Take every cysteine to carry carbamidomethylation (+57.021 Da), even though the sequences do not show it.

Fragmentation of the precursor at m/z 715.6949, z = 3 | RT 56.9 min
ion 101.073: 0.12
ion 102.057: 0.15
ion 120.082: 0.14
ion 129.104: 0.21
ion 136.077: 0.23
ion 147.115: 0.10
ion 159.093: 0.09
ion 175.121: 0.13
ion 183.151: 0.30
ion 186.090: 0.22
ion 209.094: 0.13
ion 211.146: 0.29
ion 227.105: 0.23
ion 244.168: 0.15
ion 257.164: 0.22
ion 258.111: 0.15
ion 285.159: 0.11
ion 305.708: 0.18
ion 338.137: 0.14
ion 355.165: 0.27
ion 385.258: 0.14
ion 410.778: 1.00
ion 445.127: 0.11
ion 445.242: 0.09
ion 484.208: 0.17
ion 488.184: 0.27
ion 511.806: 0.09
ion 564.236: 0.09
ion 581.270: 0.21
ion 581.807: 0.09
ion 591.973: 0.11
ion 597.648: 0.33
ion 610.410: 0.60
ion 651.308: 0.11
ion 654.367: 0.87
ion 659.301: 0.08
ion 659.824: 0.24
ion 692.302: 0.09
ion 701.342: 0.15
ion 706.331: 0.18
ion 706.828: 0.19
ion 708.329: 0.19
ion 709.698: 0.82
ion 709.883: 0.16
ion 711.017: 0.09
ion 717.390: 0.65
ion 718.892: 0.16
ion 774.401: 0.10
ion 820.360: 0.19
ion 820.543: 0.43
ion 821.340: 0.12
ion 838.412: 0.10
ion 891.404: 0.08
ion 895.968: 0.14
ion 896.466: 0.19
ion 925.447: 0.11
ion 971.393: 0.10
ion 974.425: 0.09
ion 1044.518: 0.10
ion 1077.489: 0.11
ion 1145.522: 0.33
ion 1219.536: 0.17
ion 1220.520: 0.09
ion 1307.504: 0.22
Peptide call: QPEPEQEPGMSDPLPKPLR (prob. 90%)
Mods: none | Error: +2.6 ppm | Intensity explained: 60% | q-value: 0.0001 | Source protein: Pulmonary surfactant-associated protein B (SFTPB, P07988) | Species: Homo sapiens | Observed mass: 2144.063 Da
Identified fragments:
ion 101.073: 0.12 a1
ion 102.057: 0.15 immonium E
ion 120.082: 0.14 unknown
ion 129.104: 0.21 unknown
ion 136.077: 0.23 unknown
ion 147.115: 0.10 unknown
ion 159.093: 0.09 unknown
ion 175.121: 0.13 y1
ion 183.151: 0.30 internal-PL-CO
ion 186.090: 0.22 unknown
ion 209.094: 0.13 b2-NH3
ion 211.146: 0.29 internal-PL
ion 227.105: 0.23 internal-PE
ion 244.168: 0.15 unknown
ion 257.164: 0.22 unknown
ion 258.111: 0.15 internal-EQ
ion 285.159: 0.11 unknown
ion 305.708: 0.18 y5++
ion 338.137: 0.14 b3-NH3
ion 355.165: 0.27 b3
ion 385.258: 0.14 y3
ion 410.778: 1.00 y7++
ion 445.127: 0.11 unknown
ion 445.242: 0.09 unknown
ion 484.208: 0.17 internal-EPEQ
ion 488.184: 0.27 internal-PGMSD
ion 511.806: 0.09 y9++
ion 564.236: 0.09 b5-NH3
ion 581.270: 0.21 unknown
ion 581.807: 0.09 unknown
ion 591.973: 0.11 unknown
ion 597.648: 0.33 y16+++
ion 610.410: 0.60 y5
ion 651.308: 0.11 unknown
ion 654.367: 0.87 y12++
ion 659.301: 0.08 unknown
ion 659.824: 0.24 unknown
ion 692.302: 0.09 b6-NH3
ion 701.342: 0.15 unknown
ion 706.331: 0.18 unknown
ion 706.828: 0.19 unknown
ion 708.329: 0.19 unknown
ion 709.698: 0.82 p-H2O+++
ion 709.883: 0.16 y13-H2O++
ion 711.017: 0.09 unknown
ion 717.390: 0.65 unknown
ion 718.892: 0.16 y13++
ion 774.401: 0.10 y14-NH3++
ion 820.360: 0.19 b7-H2O
ion 820.543: 0.43 y7
ion 821.340: 0.12 b7-NH3
ion 838.412: 0.10 unknown
ion 891.404: 0.08 unknown
ion 895.968: 0.14 y16++
ion 896.466: 0.19 y16++ 13C
ion 925.447: 0.11 unknown
ion 971.393: 0.10 unknown
ion 974.425: 0.09 b9-H2O
ion 1044.518: 0.10 unknown
ion 1077.489: 0.11 unknown
ion 1145.522: 0.33 unknown
ion 1219.536: 0.17 unknown
ion 1220.520: 0.09 unknown
ion 1307.504: 0.22 unknown

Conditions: Taxon: Homo sapiens. Sample conditions: material: tracheal aspirate; clinical group: intubated premature infant with lung injury. Enzymatic digestion was performed using trypsin. MS2 spectra: HCD, acquired on Q Exactive.